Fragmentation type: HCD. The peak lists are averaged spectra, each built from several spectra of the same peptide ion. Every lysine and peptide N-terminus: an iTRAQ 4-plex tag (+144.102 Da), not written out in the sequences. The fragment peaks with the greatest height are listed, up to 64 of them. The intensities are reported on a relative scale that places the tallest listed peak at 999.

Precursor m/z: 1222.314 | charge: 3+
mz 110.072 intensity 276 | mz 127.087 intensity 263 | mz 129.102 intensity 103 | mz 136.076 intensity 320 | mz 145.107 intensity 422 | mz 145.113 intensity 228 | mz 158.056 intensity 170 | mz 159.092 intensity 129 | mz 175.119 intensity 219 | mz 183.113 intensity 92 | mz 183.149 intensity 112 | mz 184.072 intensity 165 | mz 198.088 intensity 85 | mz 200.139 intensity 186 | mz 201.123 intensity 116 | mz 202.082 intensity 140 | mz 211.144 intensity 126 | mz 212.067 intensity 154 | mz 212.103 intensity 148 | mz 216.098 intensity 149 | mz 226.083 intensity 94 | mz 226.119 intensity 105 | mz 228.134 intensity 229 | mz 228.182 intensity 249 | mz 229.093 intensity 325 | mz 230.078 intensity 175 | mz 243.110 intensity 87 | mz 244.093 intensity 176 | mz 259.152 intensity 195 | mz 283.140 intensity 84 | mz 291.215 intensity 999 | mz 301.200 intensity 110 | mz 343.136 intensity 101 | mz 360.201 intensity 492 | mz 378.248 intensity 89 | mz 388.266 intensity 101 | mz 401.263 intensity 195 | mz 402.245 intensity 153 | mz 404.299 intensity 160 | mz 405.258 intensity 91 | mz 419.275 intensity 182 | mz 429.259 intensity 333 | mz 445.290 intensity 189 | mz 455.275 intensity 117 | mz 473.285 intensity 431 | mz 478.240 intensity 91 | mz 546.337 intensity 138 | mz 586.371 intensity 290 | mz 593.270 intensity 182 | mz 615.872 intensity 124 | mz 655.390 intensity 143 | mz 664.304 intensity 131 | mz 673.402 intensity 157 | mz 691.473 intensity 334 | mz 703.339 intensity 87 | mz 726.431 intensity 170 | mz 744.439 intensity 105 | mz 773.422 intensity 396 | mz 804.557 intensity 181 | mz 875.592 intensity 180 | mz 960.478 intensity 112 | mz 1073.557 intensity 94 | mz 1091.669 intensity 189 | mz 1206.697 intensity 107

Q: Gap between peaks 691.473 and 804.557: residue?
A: For a gap of 113.084, the match is leucine or isoleucine (L/I), with residue mass 113.084.

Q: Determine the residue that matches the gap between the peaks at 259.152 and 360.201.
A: The residue matching the gap of 101.049 is threonine (T), residue mass 101.048.

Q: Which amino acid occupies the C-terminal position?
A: K, lysine.

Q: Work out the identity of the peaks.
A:
291.215	y1
419.275	y2
691.473	y3
804.557	y4
875.592	y5
1091.669	y7
546.337	y7²⁺
1206.697	y8
259.152	b1
360.201	b2
473.285	b3
586.371	b4
673.402	b5
744.439	b6
615.872	b9²⁺
773.422	b12²⁺
401.263	y2-H2O
402.245	y2-NH3
455.275	b3-H2O
655.390	b5-H2O
726.431	b6-H2O
445.290	a3
183.113	internal-LS-H2O
184.072	internal-NS-H2O
200.139	internal-LN-CO
201.123	internal-LS
202.082	internal-NS
228.134	internal-LN
229.093	internal-NN
343.136	internal-NNN
159.092	imm. W
145.107	whole tag

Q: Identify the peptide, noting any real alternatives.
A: NTILSAVKDAEDWLNNNSNADSEALKQK
How sure: very high, 99%

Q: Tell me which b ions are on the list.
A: b1, b2, b3, b4, b5, b6, b9 and b12.